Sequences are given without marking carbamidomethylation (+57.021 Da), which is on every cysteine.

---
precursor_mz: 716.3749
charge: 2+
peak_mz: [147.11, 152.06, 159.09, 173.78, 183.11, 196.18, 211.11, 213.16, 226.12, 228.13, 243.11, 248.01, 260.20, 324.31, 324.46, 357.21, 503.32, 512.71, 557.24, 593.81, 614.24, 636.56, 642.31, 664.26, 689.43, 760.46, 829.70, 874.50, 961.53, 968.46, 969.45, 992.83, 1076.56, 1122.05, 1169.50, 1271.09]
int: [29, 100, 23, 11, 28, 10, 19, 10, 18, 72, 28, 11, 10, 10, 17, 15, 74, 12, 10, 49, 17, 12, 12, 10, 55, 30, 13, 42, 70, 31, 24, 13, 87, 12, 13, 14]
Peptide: LNQDSNASVGSLVK
Estimated probability: 99%
Modifications: none | Chemical formula: C59H102N18O23 | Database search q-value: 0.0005 | Observed mass: 1430.735 Da | Order taken from the database: L1-N2, S8-V9, G10-V13
Marked peaks: y1 = 147.11, b2-NH3 = 211.11, int(LV) = 213.16, b2 = 228.13, int(NQ) = 243.11, int(VGSL) = 357.21, y5 = 503.32, y12-H2O 2+ = 593.81, y7 = 689.43, y8 = 760.46, y9 = 874.50, y10 = 961.53, y11 = 1076.56

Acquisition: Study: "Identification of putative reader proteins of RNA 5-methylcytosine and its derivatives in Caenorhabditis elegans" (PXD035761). The sample was prepared from Caenorhabditis elegans. The proteins underwent trypsin digestion. The spectra were recorded on Q Exactive. The software merged each recognised isotope cluster into one peak at charge 1.